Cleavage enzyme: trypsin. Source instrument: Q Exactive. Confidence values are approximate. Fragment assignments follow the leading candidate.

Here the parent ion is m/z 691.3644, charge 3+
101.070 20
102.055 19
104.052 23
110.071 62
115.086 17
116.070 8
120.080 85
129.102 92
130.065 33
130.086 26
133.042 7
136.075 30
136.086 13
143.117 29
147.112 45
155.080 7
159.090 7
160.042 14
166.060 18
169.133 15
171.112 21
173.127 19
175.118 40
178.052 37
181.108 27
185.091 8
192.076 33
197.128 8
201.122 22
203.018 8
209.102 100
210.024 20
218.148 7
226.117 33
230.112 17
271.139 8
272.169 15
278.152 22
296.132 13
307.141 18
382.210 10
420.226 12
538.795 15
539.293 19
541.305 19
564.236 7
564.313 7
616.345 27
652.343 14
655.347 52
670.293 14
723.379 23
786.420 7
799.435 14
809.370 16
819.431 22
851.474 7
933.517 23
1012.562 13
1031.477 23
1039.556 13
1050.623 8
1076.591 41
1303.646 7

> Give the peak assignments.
{"101.070": "immonium Q", "104.052": "immonium M", "110.071": "immonium H", "120.080": "immonium F", "129.102": "y1-H2O+", "130.086": "y1-NH3+", "147.112": "y1+", "181.108": "a2+", "209.102": "b2+", "271.139": "internal GVN", "278.152": "y2+", "296.132": "b3+", "307.141": "b6++", "538.795": "y10++", "539.293": "internal PQKAGG", "652.343": "y6+", "670.293": "b7+", "723.379": "y7+", "851.474": "y8+", "1076.591": "y10+"}

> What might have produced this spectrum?
1) AHSSMVGVNLPQKAGGFLMK [0.99]

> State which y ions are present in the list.
y1, y2, y6, y7, y8 and y10.

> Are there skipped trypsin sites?
1, C-terminal to K13.

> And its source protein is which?
Phosphoglycerate kinase 1 (Pgk1, P09411), residues 172 to 191.

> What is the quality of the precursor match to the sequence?
The theoretical m/z is 691.3642, which gives an error of +0.3 ppm.